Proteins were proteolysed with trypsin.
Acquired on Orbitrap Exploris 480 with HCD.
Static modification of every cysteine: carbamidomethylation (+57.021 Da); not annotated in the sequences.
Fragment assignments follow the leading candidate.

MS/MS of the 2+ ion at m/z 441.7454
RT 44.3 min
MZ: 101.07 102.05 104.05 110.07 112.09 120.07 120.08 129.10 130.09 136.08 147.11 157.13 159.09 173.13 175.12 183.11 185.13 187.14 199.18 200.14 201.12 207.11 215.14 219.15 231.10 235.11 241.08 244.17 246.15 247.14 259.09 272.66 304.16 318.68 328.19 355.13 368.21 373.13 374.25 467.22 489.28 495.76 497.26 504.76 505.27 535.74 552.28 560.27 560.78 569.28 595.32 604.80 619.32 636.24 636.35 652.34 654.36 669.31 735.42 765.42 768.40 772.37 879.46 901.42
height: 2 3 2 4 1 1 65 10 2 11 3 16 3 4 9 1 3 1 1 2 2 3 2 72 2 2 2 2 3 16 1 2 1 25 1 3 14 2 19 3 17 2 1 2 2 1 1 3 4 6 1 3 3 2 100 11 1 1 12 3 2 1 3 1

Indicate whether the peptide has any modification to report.
No reportable modification.

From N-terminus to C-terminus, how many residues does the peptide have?
It has 7 residues.

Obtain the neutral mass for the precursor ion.
881.476 Da, calculated as (m/z − 1.00728) × 2.

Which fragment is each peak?
175.12,y1
246.15,y2
374.25,y3
489.28,y4
636.35,y5
318.68,y5 2+
735.42,y6
368.21,y6 2+
247.14,b2
619.32,b5-H2O
219.15,a2
200.14,int KA
112.09,imm(R-NH3)
120.08,imm(F)

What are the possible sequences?
1. FVFDKAR	very strong

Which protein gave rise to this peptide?
Cell surface protein (BILFYP9_03248, A0A6N2WDJ3, Bacteroides intestinalis), residues 769 to 775; it is shared, with other genes numbering 6.

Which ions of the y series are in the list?
y1, y2, y3, y4, y5 and y6.